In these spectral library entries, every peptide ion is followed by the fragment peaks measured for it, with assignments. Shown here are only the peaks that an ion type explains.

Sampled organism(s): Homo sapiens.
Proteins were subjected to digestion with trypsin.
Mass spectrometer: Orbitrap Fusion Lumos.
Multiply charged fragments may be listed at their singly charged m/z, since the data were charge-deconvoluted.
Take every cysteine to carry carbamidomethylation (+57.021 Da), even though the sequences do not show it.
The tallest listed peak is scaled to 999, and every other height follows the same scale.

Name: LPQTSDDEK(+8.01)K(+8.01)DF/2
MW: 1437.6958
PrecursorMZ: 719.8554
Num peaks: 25
183.149 57 a2
211.144 54 b2
226.119 75 int. PQ
327.167 37 int. PQT
339.204 18 b3
417.223 76 y3
440.250 39 b4
553.333 35 y4
605.782 37 y10-H2O 2+
682.374 47 y5
710.851 149 prec-H2O 2+
797.405 38 y6
886.383 23 b8
912.431 21 y7
999.460 99 y8
1022.491 89 b9
1082.502 19 y9-H2O
1100.510 225 y9
1158.600 99 b10
1210.559 28 y10-H2O
1211.546 186 y10-NH3
1228.569 149 y10
1273.627 236 b11
1307.612 115 y11-H2O
1325.622 999 y11
Reliability: near certain

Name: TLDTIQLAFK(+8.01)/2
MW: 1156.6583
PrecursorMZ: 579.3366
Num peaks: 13
120.081 140 immonium F
137.117 66 y1-H2O
155.127 67 y1
187.144 633 a2
215.139 147 b2
330.167 72 b3
373.233 60 y3
486.319 36 y4
614.376 104 y5
727.460 72 y6
828.509 156 y7
925.520 64 y8-H2O
943.534 999 y8
Reliability: near certain